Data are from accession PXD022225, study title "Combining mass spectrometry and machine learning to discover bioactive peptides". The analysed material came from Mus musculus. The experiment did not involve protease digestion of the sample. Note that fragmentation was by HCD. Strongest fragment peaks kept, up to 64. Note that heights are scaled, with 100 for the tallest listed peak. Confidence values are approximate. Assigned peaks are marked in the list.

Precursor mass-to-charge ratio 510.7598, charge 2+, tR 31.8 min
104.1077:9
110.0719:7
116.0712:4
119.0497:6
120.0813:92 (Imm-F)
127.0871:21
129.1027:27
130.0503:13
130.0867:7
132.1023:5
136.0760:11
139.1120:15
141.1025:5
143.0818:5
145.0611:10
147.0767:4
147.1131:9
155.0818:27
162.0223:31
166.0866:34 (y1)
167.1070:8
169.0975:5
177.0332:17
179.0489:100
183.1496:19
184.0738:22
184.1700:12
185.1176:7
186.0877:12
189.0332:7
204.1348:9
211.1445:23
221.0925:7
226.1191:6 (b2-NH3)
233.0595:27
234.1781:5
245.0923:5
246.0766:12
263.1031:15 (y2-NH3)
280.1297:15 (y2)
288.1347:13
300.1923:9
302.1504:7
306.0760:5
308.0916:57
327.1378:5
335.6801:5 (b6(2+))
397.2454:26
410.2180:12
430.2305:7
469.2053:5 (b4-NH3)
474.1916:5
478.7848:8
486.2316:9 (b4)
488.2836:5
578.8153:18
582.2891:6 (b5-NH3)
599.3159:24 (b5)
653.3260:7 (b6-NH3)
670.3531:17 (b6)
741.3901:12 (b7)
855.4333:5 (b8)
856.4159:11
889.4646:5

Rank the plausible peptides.
KNENLAANF, 99%

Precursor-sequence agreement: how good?
The calculated m/z equals 510.7591; accordingly, the error equals +1.4 ppm.

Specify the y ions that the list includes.
y1 and y2.